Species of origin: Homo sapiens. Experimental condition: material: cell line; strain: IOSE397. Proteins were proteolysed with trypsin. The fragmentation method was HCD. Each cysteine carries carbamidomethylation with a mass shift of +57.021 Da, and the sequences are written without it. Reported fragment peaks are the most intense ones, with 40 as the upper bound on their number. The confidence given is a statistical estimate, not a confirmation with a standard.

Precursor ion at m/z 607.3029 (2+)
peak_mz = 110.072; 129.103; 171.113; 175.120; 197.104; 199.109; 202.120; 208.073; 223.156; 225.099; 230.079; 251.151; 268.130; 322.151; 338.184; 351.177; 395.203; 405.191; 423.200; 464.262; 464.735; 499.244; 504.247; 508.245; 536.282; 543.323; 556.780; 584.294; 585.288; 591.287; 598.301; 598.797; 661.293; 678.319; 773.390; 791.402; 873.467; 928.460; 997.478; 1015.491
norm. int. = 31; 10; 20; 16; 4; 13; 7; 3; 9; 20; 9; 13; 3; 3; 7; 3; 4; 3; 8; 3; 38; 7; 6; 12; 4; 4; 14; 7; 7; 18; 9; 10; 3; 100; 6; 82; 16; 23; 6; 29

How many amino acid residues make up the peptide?
It has 11 residues.

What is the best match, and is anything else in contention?
1) TPSHLSSNSQR (near certain)

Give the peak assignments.
678.319 (y6), 791.402 (y7), 464.735 (y8^2+), 110.072 (imm. H), 1015.491 (y9), 928.460 (y8), 171.113 (a2), 225.099 (internal SH), 591.287 (y5), 175.120 (y1), 556.780 (y10^2+), 199.109 (b2), 251.151 (internal HL), 508.245 (y9^2+), 598.797 (parent-NH3^2+), 598.301 (parent-H2O^2+), 223.156 (internal HL-CO), 423.200 (b4), 338.184 (internal SHL), 499.244 (y9-H2O^2+), 504.247 (y4), 997.478 (y9-H2O), 773.390 (y7-H2O), 395.203 (a4), 536.282 (b5), 197.104 (internal SH-CO), 322.151 (internal PSH), 661.293 (y6-NH3), 268.130 (b3-H2O), 405.191 (b4-H2O)

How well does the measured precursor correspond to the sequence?
Expected m/z 607.2996; deviation +5.4 ppm.